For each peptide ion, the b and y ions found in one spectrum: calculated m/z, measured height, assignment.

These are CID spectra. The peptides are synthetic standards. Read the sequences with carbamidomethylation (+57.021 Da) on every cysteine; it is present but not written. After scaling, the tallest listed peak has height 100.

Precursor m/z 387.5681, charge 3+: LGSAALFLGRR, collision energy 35
166.114/1% y2²⁺,171.113/9% b2,175.119/1% y1,
194.624/1% y3²⁺,251.166/1% y4²⁺,258.145/1% b3,
324.701/1% y5²⁺,329.182/1% b4,331.220/1% y2,
388.242/1% y3,400.219/1% b5,416.761/20% y7²⁺,
452.280/8% y8²⁺,493.793/1% b10²⁺,495.796/52% y9²⁺,
501.326/1% y4,513.303/1% b6,524.307/100% y10²⁺,
648.394/1% y5,660.372/1% b7,761.478/1% y6,
773.456/1% b8,903.552/1% y8

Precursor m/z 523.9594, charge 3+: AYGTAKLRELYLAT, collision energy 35
191.103/2% y2,235.108/16% b2,292.129/2% b3,
296.658/1% b6²⁺,304.187/2% y3,393.177/3% b4,
433.243/1% y7²⁺,464.214/2% b5,467.250/2% y4,
589.351/1% y10²⁺,592.309/1% b6,639.874/1% y11²⁺,
668.385/22% y12²⁺,705.393/1% b7,709.377/1% y6,
725.906/100% b13²⁺,749.917/1% y13²⁺,861.494/1% b8,
865.478/1% y7,990.537/1% b9,1103.621/1% b10,
1177.694/1% y10,1266.684/1% b11,1379.768/1% b12

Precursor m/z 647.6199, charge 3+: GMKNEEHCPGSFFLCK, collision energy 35
189.069/1% b2,216.107/1% b4²⁺,284.152/5% y4²⁺,
307.143/6% y2,317.164/1% b3,345.150/1% b6²⁺,
401.202/21% y6²⁺,413.679/18% b7²⁺,420.228/8% y3,
429.713/4% y7²⁺,431.207/4% b4,478.239/37% y8²⁺,
493.695/54% b8²⁺,542.221/19% b9²⁺,558.254/29% y9²⁺,
560.250/14% b5,567.296/13% y4,570.732/10% b10²⁺,
614.248/31% b11²⁺,626.784/65% y10²⁺,687.782/16% b12²⁺,
689.292/10% b6,691.305/16% y11²⁺,714.364/15% y5,
755.826/16% y12²⁺,761.316/18% b13²⁺,801.396/24% y6,
812.848/92% y13²⁺,817.858/22% b14²⁺,826.351/30% b7,
858.418/14% y7,876.895/19% y14²⁺,897.873/13% b15²⁺,
942.416/2% y15²⁺,955.471/100% y8,986.382/13% b8,
1083.435/3% b9,1115.501/9% y9,1252.560/1% y10,
1381.603/1% y11,1510.645/1% y12